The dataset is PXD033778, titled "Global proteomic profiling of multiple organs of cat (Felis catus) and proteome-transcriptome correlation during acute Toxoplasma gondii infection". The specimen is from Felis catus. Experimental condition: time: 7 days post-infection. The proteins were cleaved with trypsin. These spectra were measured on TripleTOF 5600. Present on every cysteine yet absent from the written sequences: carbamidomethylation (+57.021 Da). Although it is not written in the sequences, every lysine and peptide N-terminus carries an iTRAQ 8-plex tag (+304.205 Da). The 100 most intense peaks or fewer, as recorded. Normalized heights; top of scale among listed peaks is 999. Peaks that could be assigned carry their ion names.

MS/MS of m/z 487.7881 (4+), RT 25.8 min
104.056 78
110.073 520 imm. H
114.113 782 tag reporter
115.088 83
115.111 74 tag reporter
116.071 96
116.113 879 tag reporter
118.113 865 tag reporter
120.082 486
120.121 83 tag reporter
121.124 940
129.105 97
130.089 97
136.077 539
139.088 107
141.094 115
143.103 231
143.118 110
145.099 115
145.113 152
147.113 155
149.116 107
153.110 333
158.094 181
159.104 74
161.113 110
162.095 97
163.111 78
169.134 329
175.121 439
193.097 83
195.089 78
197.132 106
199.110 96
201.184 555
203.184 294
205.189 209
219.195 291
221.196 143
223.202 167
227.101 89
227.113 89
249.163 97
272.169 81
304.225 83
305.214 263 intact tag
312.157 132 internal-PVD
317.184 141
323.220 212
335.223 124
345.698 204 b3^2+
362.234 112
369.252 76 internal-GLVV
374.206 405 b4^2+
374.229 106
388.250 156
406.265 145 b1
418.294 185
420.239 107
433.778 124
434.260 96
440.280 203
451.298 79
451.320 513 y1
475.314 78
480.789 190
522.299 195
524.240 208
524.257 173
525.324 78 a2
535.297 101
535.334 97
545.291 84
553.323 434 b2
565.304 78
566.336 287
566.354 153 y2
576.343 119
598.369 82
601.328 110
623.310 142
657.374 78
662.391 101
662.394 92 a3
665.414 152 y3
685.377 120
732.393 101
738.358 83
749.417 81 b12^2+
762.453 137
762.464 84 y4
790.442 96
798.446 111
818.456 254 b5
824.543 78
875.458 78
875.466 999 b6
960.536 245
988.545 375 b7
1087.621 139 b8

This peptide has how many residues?
Peptide length = 13 residues.

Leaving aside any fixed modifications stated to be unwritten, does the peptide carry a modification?
No modification to report.

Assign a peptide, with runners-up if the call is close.
TFHGAGLVVPVDK
ID confidence: secure

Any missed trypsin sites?
There are none.

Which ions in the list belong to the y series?
y1, y2, y3 and y4.